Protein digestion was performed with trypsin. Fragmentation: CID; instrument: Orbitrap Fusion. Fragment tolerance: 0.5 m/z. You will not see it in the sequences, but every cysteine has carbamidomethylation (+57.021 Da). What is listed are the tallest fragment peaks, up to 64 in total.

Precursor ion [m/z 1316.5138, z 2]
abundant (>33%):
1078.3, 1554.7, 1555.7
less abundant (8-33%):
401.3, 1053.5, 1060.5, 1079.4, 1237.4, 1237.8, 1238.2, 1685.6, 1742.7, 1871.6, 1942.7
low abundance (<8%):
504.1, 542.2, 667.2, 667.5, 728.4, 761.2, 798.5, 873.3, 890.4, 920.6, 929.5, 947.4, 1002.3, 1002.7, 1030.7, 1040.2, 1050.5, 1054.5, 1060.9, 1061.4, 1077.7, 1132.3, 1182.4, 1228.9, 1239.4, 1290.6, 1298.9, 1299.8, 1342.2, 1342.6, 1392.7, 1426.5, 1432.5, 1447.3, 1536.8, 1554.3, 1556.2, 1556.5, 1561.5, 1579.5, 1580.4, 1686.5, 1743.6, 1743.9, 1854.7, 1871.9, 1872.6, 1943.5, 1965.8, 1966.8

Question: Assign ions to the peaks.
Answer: y4 = 504.1, y5 +Y = 667.2, y6 +M = 798.5, y9 +GPT = 1053.5, y10 +E = 1182.4, y11 +C = 1342.6, y13 +PD = 1554.7, y14 +M = 1685.6, y15 +G = 1742.7, y16 +E = 1871.6, y17 +A = 1942.7, y22(2+) = 1237.4, b8 = 761.2, b9 +E = 890.4, b10 +G = 947.4, b11 +M = 1078.3, b13 +PD = 1290.6, b15 +CE = 1579.5, b19 = 1965.8, y16-17 = 1854.7, b6-17 = 542.2, b9-17 = 873.3, b10-18 = 929.5, b11-18 = 1060.5, b14-18 = 1432.5, b15-18 = 1561.5, a11 = 1050.5, y9+i = 1054.5, b11+i = 1079.4, y13+i = 1555.7, b15+i = 1580.4, y14+i = 1686.5, y15+i = 1743.6, b19+i = 1966.8

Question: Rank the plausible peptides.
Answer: ASPMGDMAEGMPDCEGPTMYDLEK (confidence 0.99)

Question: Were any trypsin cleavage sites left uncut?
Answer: Zero missed sites.

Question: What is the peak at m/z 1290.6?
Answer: mz=1290.6; ion=b13; description=the first 13 residues (ASPMGDMAEGMPD), charge 1+

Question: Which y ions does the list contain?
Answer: y4, y5, y6, y9, y10, y11, y13, y14, y15, y16, y17 and y22.